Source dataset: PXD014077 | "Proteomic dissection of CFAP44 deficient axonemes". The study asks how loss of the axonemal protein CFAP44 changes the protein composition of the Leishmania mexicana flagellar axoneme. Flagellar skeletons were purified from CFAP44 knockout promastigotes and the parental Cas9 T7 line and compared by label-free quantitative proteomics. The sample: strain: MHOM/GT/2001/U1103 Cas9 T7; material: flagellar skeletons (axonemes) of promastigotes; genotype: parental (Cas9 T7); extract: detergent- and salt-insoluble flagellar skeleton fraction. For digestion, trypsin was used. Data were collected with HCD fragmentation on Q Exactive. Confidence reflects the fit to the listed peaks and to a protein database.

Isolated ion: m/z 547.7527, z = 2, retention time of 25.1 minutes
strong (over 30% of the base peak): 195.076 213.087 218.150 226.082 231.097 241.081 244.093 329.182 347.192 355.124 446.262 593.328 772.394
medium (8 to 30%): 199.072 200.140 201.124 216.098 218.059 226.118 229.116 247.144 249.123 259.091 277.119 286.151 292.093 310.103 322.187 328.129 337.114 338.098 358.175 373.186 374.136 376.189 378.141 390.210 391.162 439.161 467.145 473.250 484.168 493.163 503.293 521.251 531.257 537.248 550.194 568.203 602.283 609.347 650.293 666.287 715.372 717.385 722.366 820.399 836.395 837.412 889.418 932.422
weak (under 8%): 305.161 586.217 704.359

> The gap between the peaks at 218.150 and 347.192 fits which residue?
Observed difference: 129.042. Matching residue: glutamate (E). Residue mass: 129.043.

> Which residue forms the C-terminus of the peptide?
Lysine, K.

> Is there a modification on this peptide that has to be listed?
Negative.

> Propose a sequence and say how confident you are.
EENEFVEAK (very high)

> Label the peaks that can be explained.
200.140 -> y2-H2O; 201.124 -> y2-NH3; 218.150 -> y2; 231.097 -> a2; 241.081 -> b2-H2O; 259.091 -> b2; 329.182 -> y3-H2O; 347.192 -> y3; 355.124 -> b3-H2O; 358.175 -> int EFV-H2O; 376.189 -> int EFV; 391.162 -> int NEF; 446.262 -> y4; 484.168 -> b4-H2O; 593.328 -> y5; 704.359 -> y6-H2O; 722.366 -> y6

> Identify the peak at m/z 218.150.
What appears at m/z 218.150 is y2, namely the last 2 residues (AK), charge 1+.

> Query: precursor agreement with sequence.
The theoretical m/z is 547.7537, which gives an error of -1.8 ppm.

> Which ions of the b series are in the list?
b2.

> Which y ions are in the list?
y2, y3, y4, y5 and y6.